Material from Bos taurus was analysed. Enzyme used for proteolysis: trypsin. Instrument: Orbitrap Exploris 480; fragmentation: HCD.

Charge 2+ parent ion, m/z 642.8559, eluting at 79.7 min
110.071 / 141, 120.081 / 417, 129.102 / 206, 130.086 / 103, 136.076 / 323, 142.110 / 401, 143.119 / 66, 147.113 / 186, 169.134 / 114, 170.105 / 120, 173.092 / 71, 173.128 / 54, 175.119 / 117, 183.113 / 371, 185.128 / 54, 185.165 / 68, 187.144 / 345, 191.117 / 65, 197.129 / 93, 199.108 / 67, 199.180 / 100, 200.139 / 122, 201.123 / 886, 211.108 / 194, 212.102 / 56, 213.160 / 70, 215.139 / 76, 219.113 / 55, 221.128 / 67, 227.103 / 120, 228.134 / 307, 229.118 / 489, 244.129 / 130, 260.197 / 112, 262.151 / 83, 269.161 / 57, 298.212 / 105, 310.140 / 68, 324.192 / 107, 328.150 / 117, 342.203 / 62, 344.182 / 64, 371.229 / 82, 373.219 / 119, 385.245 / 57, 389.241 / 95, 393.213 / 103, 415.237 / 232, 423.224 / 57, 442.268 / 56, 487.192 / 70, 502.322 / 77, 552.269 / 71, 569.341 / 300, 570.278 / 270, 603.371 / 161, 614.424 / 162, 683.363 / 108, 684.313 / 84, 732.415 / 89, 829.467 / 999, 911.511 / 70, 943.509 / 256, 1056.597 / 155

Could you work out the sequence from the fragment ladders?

The 2+ precursor at m/z 642.8559 corresponds to a neutral mass of 1283.697 Da.

y series, read from the C-terminus, starting from water plus a proton (19.018):
y1 147.113: +128.095 = K
y2 260.197: +113.084 = L/I
y3 389.241: +129.044 = E
y4 502.322: +113.081 = L/I
y5 603.371: +101.049 = T
y6 732.415: +129.044 = E
y7 829.467: +97.052 = P
y8 943.509: +114.042 = N
y9 1056.597: +113.088 = L/I
Last y -> MH+ (whole peptide): 228.11 = maybe D + L/I, or E + V, or M + P; order not shown

b series from the N-terminal end, starting value H+ (1.007):
b2 229.118: +228.111 = maybe D + L/I, or E + V, or M + P; order not shown
b3 342.203: +113.085 = L/I

Putting the steps together: [228.111]LNPETLELK. This is not a full sequence. L stands for leucine or isoleucine, which have the same mass.

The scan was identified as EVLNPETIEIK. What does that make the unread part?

228.111: EV, 228.111 by calculation
Peptide mass: 1283.697 Da (calculated).

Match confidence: 99%
Fragment annotation:
129.102 y1-H2O
130.086 y1-NH3
147.113 y1
185.165 int(VL-CO)
187.144 int(TI-CO)
197.129 int(TI-H2O)
199.108 int(PE-CO)
200.139 int(LN-CO)
201.123 a2
211.108 b2-H2O
212.102 int(NP)
213.160 int(VL)
215.139 int(TI)
227.103 int(PE)
228.134 int(LN)
229.118 b2
260.197 y2
310.140 int(PET-H2O)
324.192 b3-H2O
328.150 int(PET)
342.203 b3
344.182 int(ETI)
371.229 y3-H2O
389.241 y3
415.237 y7++
502.322 y4
570.278 int(PETIE)
603.371 y5
683.363 int(PETIEI)
732.415 y6
829.467 y7
943.509 y8
1056.597 y9